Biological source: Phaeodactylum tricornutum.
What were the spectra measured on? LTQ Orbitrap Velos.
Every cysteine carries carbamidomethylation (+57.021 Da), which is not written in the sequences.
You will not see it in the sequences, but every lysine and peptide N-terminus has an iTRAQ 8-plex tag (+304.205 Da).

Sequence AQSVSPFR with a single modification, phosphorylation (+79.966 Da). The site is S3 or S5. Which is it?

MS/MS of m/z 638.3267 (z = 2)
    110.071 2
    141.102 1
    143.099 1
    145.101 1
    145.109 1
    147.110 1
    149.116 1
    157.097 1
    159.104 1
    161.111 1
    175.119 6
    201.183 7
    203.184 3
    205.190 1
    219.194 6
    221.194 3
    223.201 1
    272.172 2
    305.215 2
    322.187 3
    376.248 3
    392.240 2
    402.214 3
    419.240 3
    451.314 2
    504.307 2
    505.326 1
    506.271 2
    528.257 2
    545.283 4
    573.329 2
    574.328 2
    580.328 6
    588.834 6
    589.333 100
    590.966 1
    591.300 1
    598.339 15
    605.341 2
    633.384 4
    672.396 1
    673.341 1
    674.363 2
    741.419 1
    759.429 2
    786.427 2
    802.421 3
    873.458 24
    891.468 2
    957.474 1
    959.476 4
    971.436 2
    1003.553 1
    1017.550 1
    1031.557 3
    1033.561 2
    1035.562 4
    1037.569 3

S3, not S5, is consistent with y4 at 506.271 and y5 at 605.341. The modification is located at S3, i.e. AQS[Phospho]VSPFR.

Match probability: 98%
Fragment annotation:
175.119  y1
305.215  whole tag
322.187  y2
376.248  b1
402.214  y3-NH3
419.240  y3
504.307  b2
506.271  y4
573.329  b3-H3PO4
589.333  precursor-H3PO4^2
605.341  y5
672.396  b4-H3PO4
674.363  y6-H3PO4
759.429  b5-H3PO4
802.421  y7-H3PO4
1003.553  b7-H3PO4